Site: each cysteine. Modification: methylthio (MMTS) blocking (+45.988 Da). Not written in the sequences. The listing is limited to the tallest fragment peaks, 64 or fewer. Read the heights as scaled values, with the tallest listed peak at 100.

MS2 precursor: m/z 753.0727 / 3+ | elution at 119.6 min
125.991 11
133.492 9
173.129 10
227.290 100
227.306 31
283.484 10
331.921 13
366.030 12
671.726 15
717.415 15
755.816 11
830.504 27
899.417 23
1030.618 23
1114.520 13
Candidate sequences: {"EERDQLQQSLSLIDTLLQK": "90%"}
Formula: C96H165N27O35 | Intensity explained: 31% | Cleavages seen: 5 of 18 | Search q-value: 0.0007 | Residues whose order the peaks leave open: E1-Q7, Q8-S9, S11-L12, D14-K19
Fragment ions:
125.991 11 unknown
133.492 9 unknown
173.129 10 unknown
227.290 100 unknown
227.306 31 unknown
283.484 10 unknown
331.921 13 unknown
366.030 12 unknown
671.726 15 unknown
717.415 15 y6
755.816 11 unknown
830.504 27 y7
899.417 23 b7
1030.618 23 y9
1114.520 13 b9

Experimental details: Species sampled: Arabidopsis thaliana. Recorded for this sample: strain: Col-0; material: seedlings, 7-day-old; extract: streptavidin pull-down of biotinylated proteins, on-bead trypsin digest. Protein digestion was performed with trypsin. Acquisition: HCD on Orbitrap Exploris 480.